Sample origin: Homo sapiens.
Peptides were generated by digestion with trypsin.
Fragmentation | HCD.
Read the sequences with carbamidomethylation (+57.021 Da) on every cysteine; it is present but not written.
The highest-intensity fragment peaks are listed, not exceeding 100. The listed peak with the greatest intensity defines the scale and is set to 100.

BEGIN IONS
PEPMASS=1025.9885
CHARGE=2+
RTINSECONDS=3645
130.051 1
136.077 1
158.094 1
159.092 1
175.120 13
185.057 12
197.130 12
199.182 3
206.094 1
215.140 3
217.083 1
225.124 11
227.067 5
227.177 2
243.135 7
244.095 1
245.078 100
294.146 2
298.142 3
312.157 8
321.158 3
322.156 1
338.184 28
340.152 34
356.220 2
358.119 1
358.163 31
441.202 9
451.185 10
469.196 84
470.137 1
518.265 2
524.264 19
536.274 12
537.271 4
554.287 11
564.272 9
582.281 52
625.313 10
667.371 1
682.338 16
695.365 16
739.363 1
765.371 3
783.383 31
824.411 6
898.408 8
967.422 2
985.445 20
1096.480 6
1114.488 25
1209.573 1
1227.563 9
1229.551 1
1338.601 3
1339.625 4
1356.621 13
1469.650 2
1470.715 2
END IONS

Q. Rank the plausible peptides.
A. (pyro)-QIDELIEIESDTGTWYR [very strong]

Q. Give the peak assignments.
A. 175.120 [y1], 338.184 [y2], 524.264 [y3], 625.313 [y4], 682.338 [y5], 783.383 [y6], 898.408 [y7], 985.445 [y8], 1114.488 [y9], 1227.563 [y10], 1356.621 [y11], 225.124 [b2], 340.152 [b3], 469.196 [b4], 582.281 [b5], 695.365 [b6], 824.411 [b7], 158.094 [y1-17], 321.158 [y2-17], 765.371 [y6-18], 1096.480 [y9-18], 1338.601 [y11-18], 451.185 [b4-18], 564.272 [b5-18], 197.130 [a2], 312.157 [a3], 441.202 [a4], 554.287 [a5], 667.371 [a6], 199.182 [LI-28 internal], 215.140 [EL-28 internal], 217.083 [ES internal], 227.067 [DE-18 internal], 227.177 [LI internal], 243.135 [EL internal], 245.078 [DE internal], 356.220 [ELI internal], 358.163 [IDE internal], 136.077 [immonium Y], 159.092 [immonium W]

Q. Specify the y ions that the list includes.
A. y1, y2, y3, y4, y5, y6, y7, y8, y9, y10 and y11.